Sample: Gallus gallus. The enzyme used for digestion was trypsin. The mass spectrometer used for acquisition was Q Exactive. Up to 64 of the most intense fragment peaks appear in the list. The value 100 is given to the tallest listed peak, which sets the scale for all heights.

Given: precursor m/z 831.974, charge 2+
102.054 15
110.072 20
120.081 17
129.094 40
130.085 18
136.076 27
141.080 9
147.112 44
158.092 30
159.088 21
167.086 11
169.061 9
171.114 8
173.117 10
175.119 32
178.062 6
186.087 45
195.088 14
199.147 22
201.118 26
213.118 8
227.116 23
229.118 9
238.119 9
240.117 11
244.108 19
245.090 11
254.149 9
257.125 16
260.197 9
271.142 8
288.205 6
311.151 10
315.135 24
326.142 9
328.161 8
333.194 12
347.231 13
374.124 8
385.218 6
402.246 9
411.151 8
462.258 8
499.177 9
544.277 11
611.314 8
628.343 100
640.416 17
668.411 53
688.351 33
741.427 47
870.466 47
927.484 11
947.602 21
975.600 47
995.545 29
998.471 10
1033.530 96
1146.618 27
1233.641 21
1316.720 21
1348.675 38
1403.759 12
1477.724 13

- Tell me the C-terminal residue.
  K, that is, lysine.

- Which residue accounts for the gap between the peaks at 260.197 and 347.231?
  Gap 87.034: serine (S), residue mass 87.032.

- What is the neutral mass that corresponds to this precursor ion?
  1661.933 Da; that is (m/z − 1.00728) times 2.

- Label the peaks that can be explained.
  147.112  y1
260.197  y2
347.231  y3
462.258  y4
688.351  y6
995.545  y9
385.218  b3
668.411  b6
975.600  b9
1316.720  b12
1403.759  b13
130.085  y1-NH3
640.416  a6
947.602  a9
102.054  immonium E

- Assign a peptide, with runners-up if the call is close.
  1) REVLGLPPLPEDSIK [0.99]

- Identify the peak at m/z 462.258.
  The peak at m/z 462.258 is the ion y4, which here means the last 4 residues (DSIK), charge 1+.

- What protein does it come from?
  Striatin interacting protein 1 (STRIP1, A0A8V1A1T8), residues 289 to 303.

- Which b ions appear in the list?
  b3, b6, b9, b12 and b13.

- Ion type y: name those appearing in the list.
  y1, y2, y3, y4, y6 and y9.